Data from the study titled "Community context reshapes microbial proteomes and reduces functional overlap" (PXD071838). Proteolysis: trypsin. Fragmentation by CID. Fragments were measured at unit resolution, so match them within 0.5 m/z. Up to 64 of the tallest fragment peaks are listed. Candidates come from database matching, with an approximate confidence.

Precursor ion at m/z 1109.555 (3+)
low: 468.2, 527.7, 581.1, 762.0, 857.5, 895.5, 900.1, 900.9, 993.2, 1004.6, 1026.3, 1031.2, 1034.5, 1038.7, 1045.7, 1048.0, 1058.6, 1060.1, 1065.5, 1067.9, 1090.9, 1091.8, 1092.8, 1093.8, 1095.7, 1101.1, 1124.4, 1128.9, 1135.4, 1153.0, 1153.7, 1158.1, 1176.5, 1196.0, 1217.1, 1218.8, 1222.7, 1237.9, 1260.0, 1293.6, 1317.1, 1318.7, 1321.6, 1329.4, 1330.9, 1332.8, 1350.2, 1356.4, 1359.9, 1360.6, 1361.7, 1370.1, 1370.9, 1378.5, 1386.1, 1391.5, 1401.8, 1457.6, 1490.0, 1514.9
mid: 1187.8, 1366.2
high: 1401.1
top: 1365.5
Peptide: ALNDLAPIQSGIMTTVHAYTGDQMILDGPQR
Chance of being right: 0.99
Theoretical neutral mass: 3325.6435 Da
Explained intensity: 35%
Bonds covered: 3 of 30
Measured neutral mass: 3325.643 Da
Identified fragments:
1365.5 → y25^2+
1401.1 → y26^2+
1514.9 → y28^2+